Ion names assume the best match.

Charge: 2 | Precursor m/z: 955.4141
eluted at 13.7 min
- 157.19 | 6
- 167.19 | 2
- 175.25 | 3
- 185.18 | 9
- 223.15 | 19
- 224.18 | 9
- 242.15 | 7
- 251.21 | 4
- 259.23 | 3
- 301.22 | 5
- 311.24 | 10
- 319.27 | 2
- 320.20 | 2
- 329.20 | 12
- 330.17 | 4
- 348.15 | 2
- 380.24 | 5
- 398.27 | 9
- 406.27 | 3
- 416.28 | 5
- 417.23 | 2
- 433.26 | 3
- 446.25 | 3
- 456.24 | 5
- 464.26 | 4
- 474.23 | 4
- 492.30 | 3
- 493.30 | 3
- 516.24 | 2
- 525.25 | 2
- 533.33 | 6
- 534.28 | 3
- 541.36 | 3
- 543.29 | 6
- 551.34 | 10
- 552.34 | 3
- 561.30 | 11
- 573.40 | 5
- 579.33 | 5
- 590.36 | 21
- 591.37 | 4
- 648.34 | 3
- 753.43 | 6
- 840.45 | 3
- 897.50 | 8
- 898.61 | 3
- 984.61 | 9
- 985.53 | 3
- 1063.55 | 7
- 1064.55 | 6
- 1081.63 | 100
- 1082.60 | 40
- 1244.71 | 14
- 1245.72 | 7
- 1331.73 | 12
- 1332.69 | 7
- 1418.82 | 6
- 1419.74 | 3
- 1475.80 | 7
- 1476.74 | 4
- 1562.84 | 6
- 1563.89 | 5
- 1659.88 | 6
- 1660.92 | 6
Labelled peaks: 175.25 y1, 319.27 y3, 406.27 y4, 493.30 y5, 590.36 y6, 753.43 y7, 840.45 y8, 897.50 y9, 984.61 y10, 1081.63 y11, 541.36 y11²⁺, 1244.71 y12, 1331.73 y13, 1418.82 y14, 1475.80 y15, 1562.84 y16, 1659.88 y17, 251.21 b2, 348.15 b3, 492.30 b5, 579.33 b6, 157.19 y1-H2O, 301.22 y3-H2O, 573.40 y6-NH3, 1063.55 y11-H2O, 474.23 b5-H2O, 561.30 b6-H2O, 648.34 b7-H2O, 223.15 a2, 464.26 a5, 551.34 a6, 591.37 y6 iso1, 1082.60 y11 iso1, 1245.72 y12 iso1, 1332.69 y13 iso1, 1419.74 y14 iso1, 1660.92 y17 iso1
Peptide call: SYPSGSSYPSGSYPSSGSR, probability 99%
Bond coverage: 16 of 18 | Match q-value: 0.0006 | Protein: Collagen alpha-1(IV) chain isoform X1 (LOC725926, A0A7M7G9D4) | Residues: 257-275 | Species: Apis mellifera | Measured neutral mass: 1908.814 Da | Specificity: one end was not made by the enzyme | Residues the ladder does not order: S1-Y2, G17-S18

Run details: In terms of species, the sample is from Apis mellifera. Proteins were subjected to digestion with trypsin. Recorded with HCD fragmentation (instrument: Orbitrap Exploris 240). Fragment masses are of low resolution, good to about 0.5 m/z.